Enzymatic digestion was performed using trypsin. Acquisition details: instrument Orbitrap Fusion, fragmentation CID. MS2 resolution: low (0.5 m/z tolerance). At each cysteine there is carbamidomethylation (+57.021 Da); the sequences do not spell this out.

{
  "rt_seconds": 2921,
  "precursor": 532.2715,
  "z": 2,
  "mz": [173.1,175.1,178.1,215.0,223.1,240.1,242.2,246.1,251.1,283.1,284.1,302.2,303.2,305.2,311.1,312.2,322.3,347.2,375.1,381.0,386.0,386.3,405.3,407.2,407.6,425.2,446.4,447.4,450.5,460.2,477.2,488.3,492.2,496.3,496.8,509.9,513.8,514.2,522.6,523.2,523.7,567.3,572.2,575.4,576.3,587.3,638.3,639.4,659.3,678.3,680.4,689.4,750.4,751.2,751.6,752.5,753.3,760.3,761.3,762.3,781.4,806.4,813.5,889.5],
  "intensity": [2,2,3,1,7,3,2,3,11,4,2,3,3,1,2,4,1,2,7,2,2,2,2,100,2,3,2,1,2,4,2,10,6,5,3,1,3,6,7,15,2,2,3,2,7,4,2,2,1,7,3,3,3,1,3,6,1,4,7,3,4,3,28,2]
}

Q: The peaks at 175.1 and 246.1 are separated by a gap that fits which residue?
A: Gap: 71.0 | Match: alanine (A) | Residue mass: 71.0

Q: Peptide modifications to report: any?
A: No modification to report.

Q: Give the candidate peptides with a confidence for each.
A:
* YSPEVIEAR - near certain

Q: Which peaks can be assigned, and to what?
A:
ion	m/z
y1	175.1
a2	223.1
y2	246.1
b2	251.1
y3	375.1
y7++	407.2
y4	488.3
prec-H2O++	523.2
b5	576.3
y5	587.3
b6	689.4
y7	813.5

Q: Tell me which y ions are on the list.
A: y1, y2, y3, y4, y5 and y7.